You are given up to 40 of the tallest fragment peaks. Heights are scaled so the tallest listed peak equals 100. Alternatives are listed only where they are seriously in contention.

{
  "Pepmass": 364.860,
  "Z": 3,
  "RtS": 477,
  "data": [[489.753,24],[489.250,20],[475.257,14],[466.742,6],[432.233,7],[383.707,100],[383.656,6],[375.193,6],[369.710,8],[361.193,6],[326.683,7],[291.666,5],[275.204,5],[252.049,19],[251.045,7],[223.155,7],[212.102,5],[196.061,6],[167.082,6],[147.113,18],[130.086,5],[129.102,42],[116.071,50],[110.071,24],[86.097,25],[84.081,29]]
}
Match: RRGPNANPNP
P(correct): 0.90
Modifications: none; Share of listed intensity explained: 42%; Bond coverage: 4 of 9; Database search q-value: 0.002; Taxon: Nasonia vitripennis
Peak assignments: 383.707: b7++, 116.071: y1, 489.250: b9++, 432.233: b8++, 326.683: b6++, 375.193: b7-NH3++, 212.102: y2-H2O

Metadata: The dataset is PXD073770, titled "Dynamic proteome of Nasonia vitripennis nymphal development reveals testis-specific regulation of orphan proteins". The sample material stems from Nasonia vitripennis. The digest was prepared with trypsin. Data were collected on Q Exactive HF.